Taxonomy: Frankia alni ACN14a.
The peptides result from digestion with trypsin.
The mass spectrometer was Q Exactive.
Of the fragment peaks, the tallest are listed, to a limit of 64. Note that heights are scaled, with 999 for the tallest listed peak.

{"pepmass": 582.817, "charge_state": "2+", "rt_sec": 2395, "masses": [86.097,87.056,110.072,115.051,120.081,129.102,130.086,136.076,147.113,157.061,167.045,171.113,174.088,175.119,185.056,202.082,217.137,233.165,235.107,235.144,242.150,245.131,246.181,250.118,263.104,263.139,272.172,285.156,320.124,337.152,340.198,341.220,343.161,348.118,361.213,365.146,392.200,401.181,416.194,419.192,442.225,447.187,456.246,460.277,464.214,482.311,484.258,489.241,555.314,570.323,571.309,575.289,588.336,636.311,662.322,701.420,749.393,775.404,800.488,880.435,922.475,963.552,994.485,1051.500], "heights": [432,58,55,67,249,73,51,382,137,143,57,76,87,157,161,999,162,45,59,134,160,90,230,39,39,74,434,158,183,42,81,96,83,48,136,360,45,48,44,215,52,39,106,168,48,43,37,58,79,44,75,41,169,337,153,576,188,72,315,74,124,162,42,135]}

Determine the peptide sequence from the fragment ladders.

Precursor: m/z 582.817; charge: 2+; neutral mass: 1163.619 Da.

For the y series, read from the C-terminus and start from water plus a proton (19.018):
y1 147.113: +128.095 = K
y2 246.181: +99.068 = V
y4 460.277: +214.096 = maybe D + V; order not shown
y5 588.336: +128.059 = Q
y6 701.420: +113.084 = L/I
y7 800.488: +99.068 = V
y8 963.552: +163.064 = Y
Between the last y ion and the whole peptide (MH+): 201.07 = maybe N + S; order not shown

b series from the N-terminal end, starting value H+ (1.007):
b2 202.082: +201.075 = maybe N + S; order not shown
b3 365.146: +163.064 = Y
b4 464.214: +99.068 = V

These steps get as far as [gap 201.075]YVLQ[gap 214.096]VK, leaving the gaps open. L is written for L/I.

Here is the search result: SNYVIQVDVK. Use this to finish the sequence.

The gap of 201.075 is SN, calculated 201.075.
The gap of 214.096 is VD, calculated 214.095.
Calculated mass 1163.619 Da; observed 1163.619 Da.

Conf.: 99%
Fragment matches:
- 86.097: imm. L/I
- 87.056: imm. N
- 129.102: y1-H2O
- 130.086: y1-NH3
- 136.076: imm. Y
- 147.113: y1
- 174.088: a2
- 185.056: b2-NH3
- 202.082: b2
- 235.144: internal-YV-CO
- 242.150: internal-IQ
- 246.181: y2
- 263.139: internal-YV
- 337.152: a3
- 341.220: internal-VIQ
- 343.161: internal-QVD
- 348.118: b3-NH3
- 365.146: b3
- 447.187: b4-NH3
- 456.246: internal-IQVD
- 460.277: y4
- 464.214: b4
- 570.323: y5-H2O
- 571.309: y5-NH3
- 588.336: y5
- 701.420: y6
- 800.488: y7
- 963.552: y8